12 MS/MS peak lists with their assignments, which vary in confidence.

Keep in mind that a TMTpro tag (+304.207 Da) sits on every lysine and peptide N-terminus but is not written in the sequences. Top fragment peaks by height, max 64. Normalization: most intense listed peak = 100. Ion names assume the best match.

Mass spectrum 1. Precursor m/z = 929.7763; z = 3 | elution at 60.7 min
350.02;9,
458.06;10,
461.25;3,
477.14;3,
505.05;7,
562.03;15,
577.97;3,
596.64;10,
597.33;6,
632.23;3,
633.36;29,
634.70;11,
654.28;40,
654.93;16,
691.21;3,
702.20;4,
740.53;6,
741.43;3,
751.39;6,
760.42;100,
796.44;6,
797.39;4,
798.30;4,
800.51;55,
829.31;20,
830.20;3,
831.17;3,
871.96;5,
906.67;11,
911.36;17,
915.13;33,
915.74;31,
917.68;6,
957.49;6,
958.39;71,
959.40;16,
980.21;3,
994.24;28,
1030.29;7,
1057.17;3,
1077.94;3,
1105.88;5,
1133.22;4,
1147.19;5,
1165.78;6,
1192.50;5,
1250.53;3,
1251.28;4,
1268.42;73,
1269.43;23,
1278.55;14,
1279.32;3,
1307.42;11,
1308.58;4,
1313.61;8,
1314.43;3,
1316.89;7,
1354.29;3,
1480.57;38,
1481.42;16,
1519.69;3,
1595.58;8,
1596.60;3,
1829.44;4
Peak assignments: 458.06 (y4); 477.14 (a2); 505.05 (b2); 596.64 (b8 2+); 633.36 (b3); 634.70 (y12 2+); 654.28 (b9 2+); 751.39 (b11-H2O 2+); 760.42 (b11 2+); 829.31 (b5); 830.20 (b5 isotope); 906.67 (y17-NH3 2+ or y17-H2O 2+); 911.36 (y9-H2O); 915.13 (y17 2+); 958.39 (b6); 959.40 (b6 isotope); 994.24 (b15 2+); 1077.94 (y20 2+); 1105.88 (b18-H2O 2+); 1192.50 (b8); 1250.53 (y12-H2O); 1268.42 (y12); 1269.43 (y12 isotope); 1278.55 (b21 2+); 1307.42 (b9 or b22 2+); 1480.57 (y14); 1481.42 (y14 isotope); 1519.69 (b11); 1595.58 (y15); 1596.60 (y15 isotope)
Call: AEQPVEPHDPDPNQEPGSTPEGR (very strong, 99%)
PTMs: only the fixed ones; Calculated monoisotopic mass: 2786.3068 Da; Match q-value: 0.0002; Protein: Ras-related protein Rab-44 (RAB44, Q7Z6P3); Organism: Homo sapiens; Measured neutral mass: 2786.307 Da; Order not fixed by the main ion series: A1-E2, P4-V5, P7-H8, P10-D11, P12-E15, P16-T19, P20-E21, G22-R23

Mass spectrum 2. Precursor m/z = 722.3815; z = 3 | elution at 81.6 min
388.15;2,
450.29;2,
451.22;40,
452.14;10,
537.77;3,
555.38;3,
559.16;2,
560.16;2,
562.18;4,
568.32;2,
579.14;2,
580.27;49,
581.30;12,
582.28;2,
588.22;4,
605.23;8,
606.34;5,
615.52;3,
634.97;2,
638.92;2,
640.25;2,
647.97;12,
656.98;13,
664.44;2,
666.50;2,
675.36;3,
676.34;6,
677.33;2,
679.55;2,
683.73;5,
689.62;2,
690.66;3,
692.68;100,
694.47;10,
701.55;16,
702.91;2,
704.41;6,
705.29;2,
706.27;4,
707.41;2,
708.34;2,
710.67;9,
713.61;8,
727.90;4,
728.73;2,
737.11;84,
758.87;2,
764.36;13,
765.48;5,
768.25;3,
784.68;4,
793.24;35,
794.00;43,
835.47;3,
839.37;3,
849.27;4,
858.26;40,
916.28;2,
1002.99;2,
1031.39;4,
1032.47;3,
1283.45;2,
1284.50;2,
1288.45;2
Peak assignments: 451.22 (y1); 452.14 (y1 isotope); 562.18 (y2-H2O); 580.27 (y2); 581.30 (y2 isotope); 640.25 (b3); 656.98 (b9-H2O 2+); 675.36 (y3-H2O); 676.34 (y3-NH3); 677.33 (y3-NH3 isotope); 701.55 (b10 2+); 737.11 (b11 2+); 764.36 (y4); 765.48 (y4 isotope); 793.24 (b12 2+); 835.47 (y5); 858.26 (b13 2+); 1031.39 (b6); 1032.47 (b6 isotope)
Call: TYAEM(ox)DPTTAALEK (very strong, 99%)
PTMs: oxidation on M5; Calculated monoisotopic mass: 2164.1219 Da; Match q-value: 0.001; Protein: Histone acetyltransferase KAT8 (KAT8, Q9H7Z6); Organism: Homo sapiens; Measured neutral mass: 2164.123 Da; Order not fixed by the main ion series: T1-A3, E4-D6, P7-T9

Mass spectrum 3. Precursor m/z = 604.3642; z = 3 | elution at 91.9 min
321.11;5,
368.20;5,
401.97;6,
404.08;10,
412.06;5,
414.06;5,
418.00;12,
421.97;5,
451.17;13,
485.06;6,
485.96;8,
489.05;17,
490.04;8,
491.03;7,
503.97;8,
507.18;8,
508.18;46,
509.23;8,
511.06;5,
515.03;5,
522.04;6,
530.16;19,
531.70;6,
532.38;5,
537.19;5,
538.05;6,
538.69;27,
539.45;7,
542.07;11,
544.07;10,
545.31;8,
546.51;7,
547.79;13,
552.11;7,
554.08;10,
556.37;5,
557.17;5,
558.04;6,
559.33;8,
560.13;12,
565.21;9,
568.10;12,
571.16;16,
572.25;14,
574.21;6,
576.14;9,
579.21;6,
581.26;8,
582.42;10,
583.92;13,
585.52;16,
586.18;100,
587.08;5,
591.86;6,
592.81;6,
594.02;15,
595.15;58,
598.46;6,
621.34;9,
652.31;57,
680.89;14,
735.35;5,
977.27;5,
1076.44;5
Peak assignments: 418.00 (y5 2+ or b1); 451.17 (y1); 489.05 (b6 2+); 508.18 (y2); 509.23 (y2 isotope); 531.70 (y7 2+); 538.69 (b7 2+); 621.34 (y3); 652.31 (b9 2+); 680.89 (b10 2+); 735.35 (y4); 1076.44 (b7)
Call: LTTEDLVNLGK (strong, 90%)
PTMs: only the fixed ones; Calculated monoisotopic mass: 1810.0697 Da; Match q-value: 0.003; Protein: Histidine ammonia-lyase (HAL, P42357); Organism: Homo sapiens; Measured neutral mass: 1810.071 Da; Order not fixed by the main ion series: L1-E4, D5-L6

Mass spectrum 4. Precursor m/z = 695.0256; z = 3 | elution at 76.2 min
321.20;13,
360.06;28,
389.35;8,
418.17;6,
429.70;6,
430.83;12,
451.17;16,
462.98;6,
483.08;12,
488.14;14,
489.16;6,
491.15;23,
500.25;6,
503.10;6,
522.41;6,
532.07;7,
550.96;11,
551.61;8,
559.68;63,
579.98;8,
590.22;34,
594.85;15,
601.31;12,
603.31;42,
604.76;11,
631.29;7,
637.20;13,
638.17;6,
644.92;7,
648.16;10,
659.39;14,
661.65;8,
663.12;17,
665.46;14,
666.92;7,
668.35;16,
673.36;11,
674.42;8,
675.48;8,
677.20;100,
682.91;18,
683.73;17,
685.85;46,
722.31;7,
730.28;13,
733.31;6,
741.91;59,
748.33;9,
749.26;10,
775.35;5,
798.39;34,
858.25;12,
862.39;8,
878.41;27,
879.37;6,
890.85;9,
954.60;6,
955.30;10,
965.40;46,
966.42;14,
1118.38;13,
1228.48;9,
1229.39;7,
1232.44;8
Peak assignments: 360.06 (y3); 418.17 (b1); 429.70 (y7 2+); 488.14 (y4); 489.16 (y4 isotope); 559.68 (y9 2+); 601.31 (y5); 603.31 (y10 2+); 648.16 (b3); 677.20 (b9 2+); 730.28 (y6); 741.91 (b10 2+); 749.26 (b4); 798.39 (b11 2+); 858.25 (y7); 862.39 (b12 2+); 878.41 (b5); 879.37 (b5 isotope); 890.85 (b13 2+); 955.30 (b14 2+); 965.40 (b6); 966.42 (b6 isotope); 1118.38 (y9)
Call: ITETESPYQELQGQR (very strong, 99%)
PTMs: only the fixed ones; Calculated monoisotopic mass: 2082.0554 Da; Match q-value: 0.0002; Protein: TYRO protein tyrosine kinase-binding protein (TYROBP, O43914); Organism: Homo sapiens; Measured neutral mass: 2082.055 Da; Order not fixed by the main ion series: T2-E3, P7-Y8

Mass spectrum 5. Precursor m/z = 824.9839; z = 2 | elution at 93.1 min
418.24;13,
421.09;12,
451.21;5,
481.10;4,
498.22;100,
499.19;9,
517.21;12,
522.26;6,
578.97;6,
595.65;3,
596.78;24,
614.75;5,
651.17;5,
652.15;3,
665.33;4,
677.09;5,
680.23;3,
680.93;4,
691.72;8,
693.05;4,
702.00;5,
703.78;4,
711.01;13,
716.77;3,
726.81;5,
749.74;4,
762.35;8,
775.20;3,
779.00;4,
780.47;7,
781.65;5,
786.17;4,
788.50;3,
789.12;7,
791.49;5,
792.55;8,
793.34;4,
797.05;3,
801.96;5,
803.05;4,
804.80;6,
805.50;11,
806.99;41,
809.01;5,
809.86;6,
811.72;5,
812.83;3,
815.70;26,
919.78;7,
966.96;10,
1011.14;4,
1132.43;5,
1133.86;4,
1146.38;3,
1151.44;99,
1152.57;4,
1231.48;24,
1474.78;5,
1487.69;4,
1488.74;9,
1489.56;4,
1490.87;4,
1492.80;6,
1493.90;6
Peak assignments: 418.24 (b1); 421.09 (y8 2+); 481.10 (y4-NH3); 498.22 (y4); 517.21 (b2); 680.23 (b3); 815.70 (parent-H2O 2+); 1132.43 (y10); 1151.44 (b8); 1152.57 (b8 isotope); 1231.48 (y11); 1474.78 (b11)
Call: IVYEGGIDPILR (very strong, 98%)
PTMs: only the fixed ones; Calculated monoisotopic mass: 1647.9520 Da; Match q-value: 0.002; Protein: Eosinophil peroxidase (EPX, P11678); Organism: Homo sapiens; Measured neutral mass: 1647.953 Da; Order not fixed by the main ion series: G5-D8, P9-L11

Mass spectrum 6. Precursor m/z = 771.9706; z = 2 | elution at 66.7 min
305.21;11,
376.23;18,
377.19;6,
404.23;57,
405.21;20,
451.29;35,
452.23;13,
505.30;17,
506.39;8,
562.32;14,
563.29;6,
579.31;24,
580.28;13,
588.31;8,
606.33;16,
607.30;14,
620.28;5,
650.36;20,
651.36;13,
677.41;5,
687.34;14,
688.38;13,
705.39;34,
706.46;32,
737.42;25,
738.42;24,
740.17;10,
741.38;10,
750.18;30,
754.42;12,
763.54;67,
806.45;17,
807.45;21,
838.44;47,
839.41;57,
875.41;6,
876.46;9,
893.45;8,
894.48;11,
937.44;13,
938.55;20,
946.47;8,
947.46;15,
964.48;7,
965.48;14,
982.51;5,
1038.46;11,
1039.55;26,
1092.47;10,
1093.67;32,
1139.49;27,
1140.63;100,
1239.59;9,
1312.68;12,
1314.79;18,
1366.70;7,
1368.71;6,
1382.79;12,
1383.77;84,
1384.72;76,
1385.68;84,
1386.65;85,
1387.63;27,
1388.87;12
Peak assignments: 376.23 (a1); 404.23 (b1); 405.21 (b1 isotope); 451.29 (y1); 452.23 (y1 isotope); 505.30 (b2); 562.32 (y2-NH3); 563.29 (y2-NH3 isotope); 579.31 (y2); 588.31 (b3-H2O); 606.33 (b3); 650.36 (y3); 677.41 (a4); 687.34 (b4-H2O); 705.39 (b4); 737.42 (y4); 806.45 (b5); 838.44 (y5); 875.41 (b6-H2O); 893.45 (b6); 937.44 (y6); 946.47 (b7-H2O); 964.48 (b7); 1038.46 (y7); 1092.47 (b8); 1139.49 (y8)
Call: VTTVTSAQK (very strong, 99%)
PTMs: only the fixed ones; Calculated monoisotopic mass: 1541.9274 Da; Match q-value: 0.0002; Protein: KAT8 regulatory NSL complex subunit 3 (KANSL3, Q9P2N6); Organism: Homo sapiens; Measured neutral mass: 1541.927 Da; Order not fixed by the main ion series: none

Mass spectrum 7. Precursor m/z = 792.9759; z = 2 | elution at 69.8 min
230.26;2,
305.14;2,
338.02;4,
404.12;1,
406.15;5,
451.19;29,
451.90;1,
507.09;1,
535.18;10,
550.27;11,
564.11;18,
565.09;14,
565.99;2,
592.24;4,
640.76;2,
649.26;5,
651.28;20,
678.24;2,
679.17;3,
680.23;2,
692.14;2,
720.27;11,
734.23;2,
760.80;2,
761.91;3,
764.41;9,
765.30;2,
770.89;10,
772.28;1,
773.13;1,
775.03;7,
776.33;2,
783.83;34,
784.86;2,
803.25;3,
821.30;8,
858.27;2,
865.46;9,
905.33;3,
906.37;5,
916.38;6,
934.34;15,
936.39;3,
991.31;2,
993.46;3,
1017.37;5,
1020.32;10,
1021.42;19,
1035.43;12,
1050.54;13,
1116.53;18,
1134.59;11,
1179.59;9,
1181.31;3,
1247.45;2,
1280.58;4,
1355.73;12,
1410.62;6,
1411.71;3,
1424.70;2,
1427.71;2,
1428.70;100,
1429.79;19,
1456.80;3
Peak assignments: 406.15 (b1); 451.19 (y1); 535.18 (b2); 550.27 (y2); 564.11 (a3); 592.24 (b3); 649.26 (b4); 651.28 (y3); 720.27 (b5); 764.41 (y4); 765.30 (y4 isotope); 783.83 (parent-H2O 2+); 803.25 (b6-H2O); 821.30 (b6); 865.46 (y5); 906.37 (a7); 916.38 (b7-H2O); 934.34 (b7); 936.39 (y6); 993.46 (y7); 1017.37 (b8-H2O); 1035.43 (b8); 1050.54 (y8); 1116.53 (b9-H2O); 1134.59 (b9); 1179.59 (y9)
Call: TEGGATLTVK (very strong, 99%)
PTMs: only the fixed ones; Calculated monoisotopic mass: 1583.9380 Da; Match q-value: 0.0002; Protein: Myosin-2 (MYH2, Q9UKX2); Organism: Homo sapiens; Measured neutral mass: 1583.937 Da; Order not fixed by the main ion series: none

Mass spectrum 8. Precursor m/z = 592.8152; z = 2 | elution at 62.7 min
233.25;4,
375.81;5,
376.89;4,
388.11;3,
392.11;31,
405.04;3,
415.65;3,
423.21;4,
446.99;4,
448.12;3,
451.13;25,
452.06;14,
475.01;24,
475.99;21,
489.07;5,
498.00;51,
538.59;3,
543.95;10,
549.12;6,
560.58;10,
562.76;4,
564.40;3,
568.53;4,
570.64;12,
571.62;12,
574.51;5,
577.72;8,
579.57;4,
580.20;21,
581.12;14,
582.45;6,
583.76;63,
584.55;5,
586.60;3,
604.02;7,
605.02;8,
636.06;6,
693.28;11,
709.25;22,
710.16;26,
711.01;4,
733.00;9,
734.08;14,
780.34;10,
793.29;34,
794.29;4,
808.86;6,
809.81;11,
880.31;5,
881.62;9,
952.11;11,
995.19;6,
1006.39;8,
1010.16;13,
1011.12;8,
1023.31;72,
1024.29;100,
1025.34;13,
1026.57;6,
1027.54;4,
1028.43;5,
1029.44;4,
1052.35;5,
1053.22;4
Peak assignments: 392.11 (b1); 405.04 (y3); 489.07 (b2); 549.12 (y5); 583.76 (parent-H2O 2+); 693.28 (b4); 780.34 (b5); 793.29 (y7); 794.29 (y7 isotope)
Call: SPFGSTER (very strong, 98%)
PTMs: only the fixed ones; Calculated monoisotopic mass: 1183.6158 Da; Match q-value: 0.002; Protein: Male-specific lethal 1 homolog (MSL1, Q68DK7); Organism: Homo sapiens; Measured neutral mass: 1183.616 Da; Order not fixed by the main ion series: T6-R8

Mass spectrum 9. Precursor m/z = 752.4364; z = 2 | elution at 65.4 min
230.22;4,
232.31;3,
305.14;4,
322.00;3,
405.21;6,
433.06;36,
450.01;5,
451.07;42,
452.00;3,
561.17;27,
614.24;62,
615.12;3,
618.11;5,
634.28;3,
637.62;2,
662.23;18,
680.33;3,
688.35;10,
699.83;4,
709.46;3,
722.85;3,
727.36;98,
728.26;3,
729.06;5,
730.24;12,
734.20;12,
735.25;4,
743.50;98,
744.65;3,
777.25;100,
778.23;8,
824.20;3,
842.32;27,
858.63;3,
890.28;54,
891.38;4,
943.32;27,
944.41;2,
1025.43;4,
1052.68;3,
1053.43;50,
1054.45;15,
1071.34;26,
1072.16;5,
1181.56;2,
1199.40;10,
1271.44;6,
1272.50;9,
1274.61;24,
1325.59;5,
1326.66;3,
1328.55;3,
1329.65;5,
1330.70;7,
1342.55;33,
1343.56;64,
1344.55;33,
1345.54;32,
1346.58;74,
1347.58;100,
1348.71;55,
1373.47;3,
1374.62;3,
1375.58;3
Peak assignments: 405.21 (a1); 433.06 (b1); 451.07 (y1); 452.00 (y1 isotope); 561.17 (b2); 614.24 (y2); 615.12 (y2 isotope); 634.28 (a3); 662.23 (b3); 727.36 (y3); 728.26 (y3 isotope); 743.50 (parent-H2O 2+); 777.25 (b4); 778.23 (b4 isotope); 842.32 (y4); 890.28 (b5); 891.38 (b5 isotope); 943.32 (y5); 944.41 (y5 isotope); 1025.43 (a6); 1053.43 (b6); 1071.34 (y6); 1072.16 (y6 isotope)
Call: QQTDIYK (very strong, 99%)
PTMs: only the fixed ones; Calculated monoisotopic mass: 1502.8590 Da; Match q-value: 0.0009; Protein: KAT8 regulatory NSL complex subunit 1 (KANSL1, Q7Z3B3); Organism: Homo sapiens; Measured neutral mass: 1502.858 Da; Order not fixed by the main ion series: none

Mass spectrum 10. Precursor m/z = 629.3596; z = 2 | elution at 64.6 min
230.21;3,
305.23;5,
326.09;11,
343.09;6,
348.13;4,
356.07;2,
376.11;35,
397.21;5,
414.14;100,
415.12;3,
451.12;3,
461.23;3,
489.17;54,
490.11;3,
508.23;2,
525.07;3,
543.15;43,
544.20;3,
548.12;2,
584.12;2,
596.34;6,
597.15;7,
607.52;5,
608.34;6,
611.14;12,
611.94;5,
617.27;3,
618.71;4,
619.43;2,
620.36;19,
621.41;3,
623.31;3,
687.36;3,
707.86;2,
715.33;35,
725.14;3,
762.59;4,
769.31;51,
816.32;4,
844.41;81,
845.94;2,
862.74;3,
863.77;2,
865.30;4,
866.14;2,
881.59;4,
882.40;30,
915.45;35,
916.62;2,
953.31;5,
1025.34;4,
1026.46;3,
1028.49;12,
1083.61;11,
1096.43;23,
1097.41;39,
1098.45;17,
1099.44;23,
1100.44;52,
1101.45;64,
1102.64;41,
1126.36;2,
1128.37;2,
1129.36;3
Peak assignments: 326.09 (y3-NH3); 343.09 (y3); 348.13 (a1); 376.11 (b1); 397.21 (y4-NH3); 414.14 (y4); 415.12 (y4 isotope); 461.23 (a2); 489.17 (b2); 490.11 (b2 isotope); 543.15 (y5); 544.20 (y5 isotope); 620.36 (parent-H2O 2+); 687.36 (a4); 715.33 (b4); 769.31 (y7); 844.41 (b5); 865.30 (y8-NH3); 866.14 (y8-NH3 isotope); 882.40 (y8); 915.45 (b6); 916.62 (b6 isotope); 1083.61 (b8)
Call: ALPEEAPAR (very strong, 99%)
PTMs: only the fixed ones; Calculated monoisotopic mass: 1256.7049 Da; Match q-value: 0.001; Protein: PHD finger protein 20 (PHF20, Q9BVI0); Organism: Homo sapiens; Measured neutral mass: 1256.705 Da; Order not fixed by the main ion series: P3-E4, P7-A8

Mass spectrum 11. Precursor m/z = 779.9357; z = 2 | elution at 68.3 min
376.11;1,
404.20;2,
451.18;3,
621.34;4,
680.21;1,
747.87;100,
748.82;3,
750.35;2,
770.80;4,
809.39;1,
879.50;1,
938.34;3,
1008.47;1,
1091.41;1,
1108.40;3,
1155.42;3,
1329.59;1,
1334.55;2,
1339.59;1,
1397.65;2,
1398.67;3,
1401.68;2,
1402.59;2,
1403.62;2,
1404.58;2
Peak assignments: 404.20 (b1); 451.18 (y1); 621.34 (y3); 750.35 (y4); 770.80 (parent-H2O 2+); 809.39 (b4); 938.34 (b5); 1008.47 (y6); 1108.40 (b7); 1155.42 (y7)
Call: VM(ox)EEEGLK (strong, 90%)
PTMs: oxidation on M2; Calculated monoisotopic mass: 1557.8569 Da; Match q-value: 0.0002; Protein: Serine/threonine-protein kinase 38 (STK38, Q15208); Organism: Homo sapiens; Measured neutral mass: 1557.857 Da; Order not fixed by the main ion series: G6-L7

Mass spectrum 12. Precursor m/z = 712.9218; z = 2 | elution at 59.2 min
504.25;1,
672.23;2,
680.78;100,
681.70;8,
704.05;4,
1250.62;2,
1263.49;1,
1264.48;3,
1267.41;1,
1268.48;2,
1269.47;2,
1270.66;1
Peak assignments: 704.05 (parent-H2O 2+)
Call: DAQQQVK (weak, 60%)
Measured neutral mass: 1423.829 Da

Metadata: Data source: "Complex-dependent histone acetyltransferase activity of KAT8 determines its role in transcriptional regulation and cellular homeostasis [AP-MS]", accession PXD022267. The sample analysed here came from Homo sapiens. The study examines how the acetyltransferase KAT8 acts within the NSL and MSL complexes in human cells. For this interactome part, FLAG-tagged NSL complex members (KANSL2, KANSL3, KAT8) were immunoprecipitated from THP-1 cells and compared with parental THP-1 cells, four replicates each, multiplexed with TMTpro. Anti-FLAG M2 immunoprecipitation from THP-1 lysates, on-bead LysC/trypsin digestion, TMTpro 16-plex labelling, high-pH reversed-phase fractionation into superfractions; nanoAcquity UPLC, 50 cm EasySpray column, Orbitrap Fusion Lumos SPS-MS3. The sample: strain: THP-1; material: cells, anti-FLAG immunoprecipitate; treatment: anti-FLAG pull-down; mixed bait: parental, FLAG-KANSL2, FLAG-KANSL3, FLAG-KAT8. Enzyme: trypsin. Acquisition: CID on Orbitrap Fusion Lumos. Low-resolution MS/MS; allow 0.5 m/z on fragment masses.